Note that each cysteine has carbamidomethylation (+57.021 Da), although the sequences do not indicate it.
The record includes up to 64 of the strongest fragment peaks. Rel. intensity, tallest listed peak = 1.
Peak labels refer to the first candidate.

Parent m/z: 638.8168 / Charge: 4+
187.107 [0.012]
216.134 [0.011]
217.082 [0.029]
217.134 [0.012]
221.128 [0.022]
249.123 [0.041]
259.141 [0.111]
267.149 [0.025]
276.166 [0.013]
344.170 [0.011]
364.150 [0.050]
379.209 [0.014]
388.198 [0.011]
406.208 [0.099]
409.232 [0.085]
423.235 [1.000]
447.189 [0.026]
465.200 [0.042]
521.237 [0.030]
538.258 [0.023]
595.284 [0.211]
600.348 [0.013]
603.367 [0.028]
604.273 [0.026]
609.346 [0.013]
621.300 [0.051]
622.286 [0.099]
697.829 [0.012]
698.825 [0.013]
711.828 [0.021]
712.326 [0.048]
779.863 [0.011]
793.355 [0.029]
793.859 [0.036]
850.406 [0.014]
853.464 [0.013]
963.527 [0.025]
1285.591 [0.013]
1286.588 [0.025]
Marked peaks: y3 +PHR (409.232), y5 +SL (609.346), y7 +PF (853.464), b10 (1286.588), b11++ +H (712.326), b12++ +Y (793.859), b13++ +L (850.406), a2 (267.149)
Interpretation: FFTREPQ(deam)DTYHYLPFSLPHR 0.55; else something unlisted 0.45

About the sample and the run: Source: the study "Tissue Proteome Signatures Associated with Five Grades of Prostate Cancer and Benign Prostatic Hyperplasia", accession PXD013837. The sample derives from Homo sapiens. The protease used was trypsin. Instrument: Q Exactive, HCD.